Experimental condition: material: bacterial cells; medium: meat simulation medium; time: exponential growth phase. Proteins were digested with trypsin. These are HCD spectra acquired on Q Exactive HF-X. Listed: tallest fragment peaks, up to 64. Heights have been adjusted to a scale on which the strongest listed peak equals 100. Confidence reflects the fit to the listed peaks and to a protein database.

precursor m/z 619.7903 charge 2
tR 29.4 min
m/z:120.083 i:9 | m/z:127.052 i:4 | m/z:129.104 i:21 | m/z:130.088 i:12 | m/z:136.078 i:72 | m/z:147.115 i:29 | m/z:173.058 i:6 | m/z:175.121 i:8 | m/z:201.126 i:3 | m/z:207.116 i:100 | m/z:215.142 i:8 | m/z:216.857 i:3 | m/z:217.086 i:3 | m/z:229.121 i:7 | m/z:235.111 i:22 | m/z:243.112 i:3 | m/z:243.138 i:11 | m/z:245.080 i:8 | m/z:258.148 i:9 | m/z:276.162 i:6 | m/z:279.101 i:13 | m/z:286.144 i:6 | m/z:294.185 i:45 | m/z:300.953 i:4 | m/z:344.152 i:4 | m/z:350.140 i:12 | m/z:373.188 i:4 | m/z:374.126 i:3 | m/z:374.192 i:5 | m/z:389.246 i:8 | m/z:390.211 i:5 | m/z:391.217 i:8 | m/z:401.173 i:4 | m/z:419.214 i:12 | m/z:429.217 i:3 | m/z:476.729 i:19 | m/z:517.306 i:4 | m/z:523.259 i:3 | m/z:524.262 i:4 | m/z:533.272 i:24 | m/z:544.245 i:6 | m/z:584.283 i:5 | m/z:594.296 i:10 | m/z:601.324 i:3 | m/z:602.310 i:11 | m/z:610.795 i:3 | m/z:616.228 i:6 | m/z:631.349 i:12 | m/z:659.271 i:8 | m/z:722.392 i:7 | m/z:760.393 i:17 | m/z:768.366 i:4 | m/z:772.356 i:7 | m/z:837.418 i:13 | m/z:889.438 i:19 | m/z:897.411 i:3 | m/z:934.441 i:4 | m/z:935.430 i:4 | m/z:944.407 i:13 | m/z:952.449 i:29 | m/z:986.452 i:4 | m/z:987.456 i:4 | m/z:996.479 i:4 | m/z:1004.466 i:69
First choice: AYDEENQIEK - 99%
Modified residues: none; Precursor error: +16.0 ppm; Explained intensity: 59%; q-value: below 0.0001; Organism: Carnobacterium divergens; Observed mass: 1237.566 Da
Matched peaks: 129.104 (y1-18) | 130.088 (y1-17) | 136.078 (imm Y) | 147.115 (y1) | 207.116 (a2) | 215.142 (int(IE-28)) | 217.086 (int(DE-28)) | 235.111 (b2) | 243.112 (int(NQ)) | 243.138 (int(IE)) | 245.080 (int(DE)) | 258.148 (y2-18) | 276.162 (y2) | 279.101 (int(YD)) | 350.140 (b3) | 374.126 (int(DEE)) | 389.246 (y3) | 517.306 (y4) | 631.349 (y5) | 760.393 (y6) | 889.438 (y7) | 986.452 (y8-18) | 987.456 (y8-18 iso1) | 1004.466 (y8)